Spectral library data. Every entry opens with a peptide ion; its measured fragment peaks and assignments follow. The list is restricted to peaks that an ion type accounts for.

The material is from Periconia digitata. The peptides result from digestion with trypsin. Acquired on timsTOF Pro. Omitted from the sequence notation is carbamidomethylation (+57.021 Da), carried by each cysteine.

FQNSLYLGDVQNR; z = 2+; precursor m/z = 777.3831
390.172 : 0.06 = b3
417.218 : 0.04 = y3
460.187 : 0.07 = b4-NH3
477.213 : 0.05 = b4
516.288 : 0.06 = y4
572.271 : 0.14 = b5-H2O
590.281 : 0.18 = b5
688.333 : 0.84 = y6
695.328 : 0.04 = y12-NH3^2
753.357 : 0.18 = b6
768.867 : 0.25 = parent-NH3^2
801.416 : 0.82 = y7
838.442 : 0.05 = a7
848.434 : 0.07 = b7-H2O
849.415 : 0.11 = b7-NH3
866.438 : 0.05 = b7
947.447 : 0.04 = y8-NH3
964.481 : 1.00 = y8
1038.481 : 0.04 = b9
1077.561 : 0.31 = y9
1137.557 : 0.04 = b10
1260.618 : 0.06 = y11-H2O
1278.627 : 0.18 = y11
1406.690 : 0.12 = y12
How sure: 99%

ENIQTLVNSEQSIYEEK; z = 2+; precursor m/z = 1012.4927
357.179 : 0.03 = b3
405.194 : 0.04 = y3
568.262 : 0.18 = y4
586.278 : 0.06 = b5
663.331 : 0.03 = y5-H2O
681.349 : 0.09 = y5
699.363 : 0.14 = b6
768.377 : 0.05 = y6
780.420 : 0.07 = b7-H2O
798.426 : 0.21 = b7
834.420 : 0.04 = y14^2
882.423 : 0.04 = y15-NH3^2
896.429 : 0.05 = y7
981.485 : 0.01 = b9-H2O
1025.475 : 0.02 = y8
1095.472 : 0.01 = y9-NH3
1112.499 : 0.05 = y9
1209.534 : 0.01 = y10-NH3
1226.554 : 0.15 = y10
1325.607 : 0.06 = y11
1438.708 : 0.02 = y12
1439.711 : 0.08 = b13-NH3
2023.978 : 1.00 = parent
How sure: 99%